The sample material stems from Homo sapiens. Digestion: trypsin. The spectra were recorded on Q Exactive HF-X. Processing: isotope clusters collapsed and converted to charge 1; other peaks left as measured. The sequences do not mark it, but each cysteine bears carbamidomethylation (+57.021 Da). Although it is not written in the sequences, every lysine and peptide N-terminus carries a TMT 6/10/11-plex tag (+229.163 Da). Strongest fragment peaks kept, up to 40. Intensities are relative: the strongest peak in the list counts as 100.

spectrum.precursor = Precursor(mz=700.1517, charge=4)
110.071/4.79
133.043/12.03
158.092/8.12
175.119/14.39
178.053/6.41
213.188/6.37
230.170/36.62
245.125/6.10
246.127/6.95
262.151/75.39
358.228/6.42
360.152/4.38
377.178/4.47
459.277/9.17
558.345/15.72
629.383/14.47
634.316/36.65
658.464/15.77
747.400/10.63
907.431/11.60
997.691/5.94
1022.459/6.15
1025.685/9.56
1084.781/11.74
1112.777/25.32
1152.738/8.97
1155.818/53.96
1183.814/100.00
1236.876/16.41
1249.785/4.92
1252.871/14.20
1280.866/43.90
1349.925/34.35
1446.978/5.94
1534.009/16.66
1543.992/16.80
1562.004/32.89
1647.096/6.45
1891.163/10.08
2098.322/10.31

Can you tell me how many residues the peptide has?
Its length is 20 residues.

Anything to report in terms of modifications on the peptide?
No, none.

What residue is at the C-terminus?
R, arginine.

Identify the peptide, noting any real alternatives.
AKPKAPPPSLTDCIGTVDSR (99%)

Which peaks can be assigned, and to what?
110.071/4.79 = ?
133.043/12.03 = imm(C(cam))
158.092/8.12 = y1-NH3
175.119/14.39 = y1
178.053/6.41 = ?
213.188/6.37 = ?
230.170/36.62 = whole tag
245.125/6.10 = y2-NH3
246.127/6.95 = ?
262.151/75.39 = y2
358.228/6.42 = ?
360.152/4.38 = y3-NH3
377.178/4.47 = y3
459.277/9.17 = ?
558.345/15.72 = ?
629.383/14.47 = ?
634.316/36.65 = y6
658.464/15.77 = b2
747.400/10.63 = y7
907.431/11.60 = y8
997.691/5.94 = ?
1022.459/6.15 = y9
1025.685/9.56 = ?
1084.781/11.74 = a4
1112.777/25.32 = b4
1152.738/8.97 = ?
1155.818/53.96 = a5
1183.814/100.00 = b5
1236.876/16.41 = ?
1249.785/4.92 = ?
1252.871/14.20 = a6
1280.866/43.90 = b6
1349.925/34.35 = ?
1446.978/5.94 = ?
1534.009/16.66 = a9
1543.992/16.80 = b9-H2O
1562.004/32.89 = b9
1647.096/6.45 = ?
1891.163/10.08 = b12
2098.322/10.31 = ?

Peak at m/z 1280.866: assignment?
The peak at m/z 1280.866 belongs to b6, i.e. the first 6 residues (AKPKAP), charge 1+.

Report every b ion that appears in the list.
b2, b4, b5, b6, b9 and b12.

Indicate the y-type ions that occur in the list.
y1, y2, y3, y6, y7, y8 and y9.

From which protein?
Charged multivesicular body protein 5 (CHMP5, Q9NZZ3), residues 8 to 27.